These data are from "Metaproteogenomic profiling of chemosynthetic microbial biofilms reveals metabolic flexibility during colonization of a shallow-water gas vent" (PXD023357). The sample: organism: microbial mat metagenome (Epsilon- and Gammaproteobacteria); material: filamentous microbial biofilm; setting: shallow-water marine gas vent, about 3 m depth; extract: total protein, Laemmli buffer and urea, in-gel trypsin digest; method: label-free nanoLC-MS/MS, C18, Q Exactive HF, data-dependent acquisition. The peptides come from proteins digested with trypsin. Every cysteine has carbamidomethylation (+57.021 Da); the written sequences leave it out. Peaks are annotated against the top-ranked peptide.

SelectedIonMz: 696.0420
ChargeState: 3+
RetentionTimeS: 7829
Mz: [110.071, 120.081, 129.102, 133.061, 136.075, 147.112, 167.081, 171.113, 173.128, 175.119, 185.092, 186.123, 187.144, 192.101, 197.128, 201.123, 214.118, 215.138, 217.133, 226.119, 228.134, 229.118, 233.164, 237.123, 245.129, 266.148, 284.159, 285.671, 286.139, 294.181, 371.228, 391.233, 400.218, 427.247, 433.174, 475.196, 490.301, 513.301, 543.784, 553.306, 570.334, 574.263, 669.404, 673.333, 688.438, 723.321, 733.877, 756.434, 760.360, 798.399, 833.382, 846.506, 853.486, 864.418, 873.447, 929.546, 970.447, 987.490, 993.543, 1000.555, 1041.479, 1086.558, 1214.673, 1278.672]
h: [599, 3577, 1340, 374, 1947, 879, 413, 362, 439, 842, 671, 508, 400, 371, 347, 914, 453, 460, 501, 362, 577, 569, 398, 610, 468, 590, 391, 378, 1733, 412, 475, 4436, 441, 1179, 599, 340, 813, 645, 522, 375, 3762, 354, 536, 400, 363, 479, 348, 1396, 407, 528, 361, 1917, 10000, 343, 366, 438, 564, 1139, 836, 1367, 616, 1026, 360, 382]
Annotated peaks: 175.119: y1 | 570.334: y5 | 285.671: y5^2 | 669.404: y6 | 756.434: y7 | 853.486: y8 | 427.247: y8^2 | 1000.555: y9 | 400.218: b4 | 513.301: b5 | 673.333: b6 | 760.360: b7 | 873.447: b8 | 987.490: b9 | 1086.558: b10 | 543.784: b10^2 | 553.306: y5-17 | 192.101: b4-17^2 | 167.081: internal-PS-18 | 173.128: internal-SI-28 | 185.092: internal-PS | 186.123: internal-NV-28 | 197.128: internal-VP | 201.123: internal-SI | 214.118: internal-NV | 217.133: internal-FP-28 | 226.119: internal-PQ | 228.134: internal-IN | 245.129: internal-FP | 266.148: internal-PSV-18 | 284.159: internal-PSV | 475.196: internal-CSIN | 120.081: Imm-F
Peptide: GDKVICSINVFPSVPQAVR (99%)
Modifications: only the fixed ones; Theoretical neutral mass: 2085.1041 Da; Mass error: +0.0 ppm; Cleavages seen: 12 of 18; Neutral mass: 2085.104 Da
Likely interfering peptide: IGDLM[Oxidation]GTVVVPFK, 2+, precursor 696.38. Ions: 147.112: y1 | 171.113: b2 | 286.139: b3 | 294.181: y2 | 391.233: y3 | 490.301: y4 | 688.438: y6 | 846.506: y8 | 993.543: y9 | 1278.672: y12